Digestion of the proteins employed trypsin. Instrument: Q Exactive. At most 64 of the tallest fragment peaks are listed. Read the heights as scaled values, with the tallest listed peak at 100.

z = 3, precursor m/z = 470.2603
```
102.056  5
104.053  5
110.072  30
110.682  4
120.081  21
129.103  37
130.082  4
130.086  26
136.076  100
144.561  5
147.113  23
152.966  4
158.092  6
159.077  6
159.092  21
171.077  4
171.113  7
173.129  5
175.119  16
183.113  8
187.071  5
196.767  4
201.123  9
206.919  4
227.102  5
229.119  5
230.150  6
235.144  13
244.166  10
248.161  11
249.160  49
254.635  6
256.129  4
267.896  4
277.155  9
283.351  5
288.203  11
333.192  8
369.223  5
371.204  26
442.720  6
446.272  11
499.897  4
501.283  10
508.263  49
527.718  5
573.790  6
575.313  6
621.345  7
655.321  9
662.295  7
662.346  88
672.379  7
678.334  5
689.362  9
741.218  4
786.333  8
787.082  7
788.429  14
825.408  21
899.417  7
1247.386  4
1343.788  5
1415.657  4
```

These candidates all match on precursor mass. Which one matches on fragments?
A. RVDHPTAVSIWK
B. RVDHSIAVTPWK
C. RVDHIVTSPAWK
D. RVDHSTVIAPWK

(C)

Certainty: confident, 99%
Matched peaks: imm H (110.072), y1-H2O+ (129.103), y1-NH3+ (130.086), y1+ (147.113), imm W (159.092), b4++ (254.635), int(SPA) (256.129), y2+ (333.192), b3+ (371.204), y4+ (501.283), b4+ (508.263), b5+ (621.345), y6+ (689.362), y7+ (788.429)
Probable second peptide in the scan: LYSESLAR, charge 2, m/z 469.75; its peaks: y1+ (175.119), b2+ (277.155), y4+ (446.272), y5+ (575.313), y6+ (662.346), y7+ (825.408)